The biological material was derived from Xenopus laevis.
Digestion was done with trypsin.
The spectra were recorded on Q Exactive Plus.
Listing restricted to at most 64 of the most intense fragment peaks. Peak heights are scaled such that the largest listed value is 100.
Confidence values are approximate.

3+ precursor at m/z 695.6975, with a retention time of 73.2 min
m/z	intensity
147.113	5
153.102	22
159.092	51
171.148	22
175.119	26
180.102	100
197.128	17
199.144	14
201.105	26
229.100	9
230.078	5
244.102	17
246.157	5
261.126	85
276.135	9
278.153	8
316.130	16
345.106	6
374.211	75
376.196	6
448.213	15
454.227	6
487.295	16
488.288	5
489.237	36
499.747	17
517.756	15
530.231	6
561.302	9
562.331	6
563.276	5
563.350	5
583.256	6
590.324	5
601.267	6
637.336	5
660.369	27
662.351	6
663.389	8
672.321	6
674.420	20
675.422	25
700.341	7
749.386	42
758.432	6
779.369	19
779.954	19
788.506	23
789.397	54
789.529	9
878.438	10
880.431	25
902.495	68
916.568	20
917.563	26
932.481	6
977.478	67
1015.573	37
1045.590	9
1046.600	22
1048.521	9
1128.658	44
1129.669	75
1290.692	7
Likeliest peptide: VVFQYSSLLAPMSVDAVMK
Confidence: 99%
Alternative assignments: none
Modified residues: none; Chemical formula: C95H153N21O27S2; Mass error: +1.0 ppm; Share of listed intensity explained: 26%; Bonds covered: 10 of 18; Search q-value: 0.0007; Taxon: Xenopus laevis; Measured neutral mass: 2084.071 Da; Order not shown by the fragments: F3-Y5, S6-L9, D15-V17
Fragment matches:
- y1+, 147.113
- a2+, 171.148
- b2+, 199.144
- y2-NH3+, 261.126
- y2+, 278.153
- int PMS, 316.130
- y9++, 489.237
- int PMSVD, 530.231
- y5+, 563.276
- int PMSVDA, 601.267
- b5+, 637.336
- y6+, 662.351
- y7+, 749.386
- y8+, 880.431
- y9+, 977.478
- y10+, 1048.521